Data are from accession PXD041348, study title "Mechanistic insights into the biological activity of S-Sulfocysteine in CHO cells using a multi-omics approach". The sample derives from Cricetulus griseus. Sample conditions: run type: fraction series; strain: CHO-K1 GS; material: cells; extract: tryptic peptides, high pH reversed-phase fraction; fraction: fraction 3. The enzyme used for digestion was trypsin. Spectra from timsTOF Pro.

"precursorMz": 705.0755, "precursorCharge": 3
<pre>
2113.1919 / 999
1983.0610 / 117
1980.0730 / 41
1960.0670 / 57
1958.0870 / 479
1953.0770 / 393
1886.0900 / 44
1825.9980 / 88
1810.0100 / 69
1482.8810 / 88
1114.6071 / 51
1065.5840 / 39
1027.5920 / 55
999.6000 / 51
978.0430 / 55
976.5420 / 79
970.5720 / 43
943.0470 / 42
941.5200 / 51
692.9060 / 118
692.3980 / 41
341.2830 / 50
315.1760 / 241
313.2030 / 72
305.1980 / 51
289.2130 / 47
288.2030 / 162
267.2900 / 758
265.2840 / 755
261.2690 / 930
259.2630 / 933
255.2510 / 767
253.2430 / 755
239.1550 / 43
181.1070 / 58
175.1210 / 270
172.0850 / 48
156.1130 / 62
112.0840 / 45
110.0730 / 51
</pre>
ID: [TMTpro]-FK[TMTpro]DSPTVVVEDLR - very likely, 90%
Mods: a TMTpro tag on the N-terminus and a TMTpro tag on K2
Matched intensity: 9%
Bond coverage: 6 of 12
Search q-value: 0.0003
Stretches of unproven order: F1-D3, P5-V7, V9-D11
Ion assignments: 175.12 (y1); 288.20 (y2); 692.40 (b7(2+)); 999.60 (b3); 1027.59 (y9); 1114.61 (y10); 1482.88 (b8); 1826.00 (b11)